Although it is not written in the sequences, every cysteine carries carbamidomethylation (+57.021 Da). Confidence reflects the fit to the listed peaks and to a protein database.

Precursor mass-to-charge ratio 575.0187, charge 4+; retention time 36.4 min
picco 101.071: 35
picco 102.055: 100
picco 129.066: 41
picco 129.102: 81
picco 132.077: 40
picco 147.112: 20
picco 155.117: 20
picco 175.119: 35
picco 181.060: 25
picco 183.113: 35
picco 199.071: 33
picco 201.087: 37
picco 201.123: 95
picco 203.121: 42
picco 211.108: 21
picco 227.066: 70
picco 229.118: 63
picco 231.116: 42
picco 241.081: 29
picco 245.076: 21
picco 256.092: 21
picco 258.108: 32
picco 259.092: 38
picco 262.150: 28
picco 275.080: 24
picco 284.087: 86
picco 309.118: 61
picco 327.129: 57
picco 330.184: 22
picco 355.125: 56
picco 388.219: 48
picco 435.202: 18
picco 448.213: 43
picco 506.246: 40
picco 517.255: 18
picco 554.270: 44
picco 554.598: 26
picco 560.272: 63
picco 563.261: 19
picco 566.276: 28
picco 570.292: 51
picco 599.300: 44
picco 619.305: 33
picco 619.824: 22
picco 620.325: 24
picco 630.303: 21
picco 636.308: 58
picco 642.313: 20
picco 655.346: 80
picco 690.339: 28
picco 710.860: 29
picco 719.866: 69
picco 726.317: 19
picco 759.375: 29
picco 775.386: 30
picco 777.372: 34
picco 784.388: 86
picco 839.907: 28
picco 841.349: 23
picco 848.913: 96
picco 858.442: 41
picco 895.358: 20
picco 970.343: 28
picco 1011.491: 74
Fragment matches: 101.071 [int GA-CO], 102.055 [a1], 129.066 [int GA], 129.102 [y1-H2O], 147.112 [y1], 201.087 [int AE], 201.123 [int EV-CO], 211.108 [int EV-H2O], 227.066 [b2-H2O], 229.118 [int EV], 241.081 [int EE-H2O], 245.076 [b2], 258.108 [int GAE], 259.092 [int EE], 284.087 [b3-H2O], 355.125 [b4-H2O], 388.219 [y4], 506.246 [y11^2+], 566.276 [y17^3+], 570.292 [y12^2+], 599.300 [y18^3+], 619.305 [y7], 619.824 [y13^2+], 620.325 [y13^2+ iso1], 642.313 [y19^3+], 655.346 [y14^2+], 690.339 [y8], 710.860 [y15-H2O^2+], 719.866 [y15^2+], 775.386 [y16-H2O^2+], 777.372 [y9], 784.388 [y16^2+], 839.907 [y17-H2O^2+], 848.913 [y17^2+], 1011.491 [y11]
Plausible peptides:
1) EDGAEVEEEAVKPHSAGSSPGSK: 99%
Modified residues: none
Elemental formula: C94H149N27O40
Calculated monoisotopic mass: 2296.0455 Da
Mass error: +0.1 ppm
Bonds covered: 15 of 22
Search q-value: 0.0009
Protein match: 30S ribosomal protein 3, chloroplastic (AXG93_731s1180, A0A176VRD9)
Location: 70-92
Protein's organism: Marchantia polymorpha
Precursor neutral mass: 2296.046 Da
Peptide ends: one end was not made by the enzyme

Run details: Species of origin: Marchantia polymorpha. Sample details: run type: fraction series; material: thallus with rhizoids; pooled conditions: Tak-1, Tak-2, Mpfer-1, Mpmri-1; extract: strong cation exchange fractionation; fraction: SCX fraction 6. Enzyme: trypsin. The spectra come from Q Exactive Plus, and fragmentation was by HCD.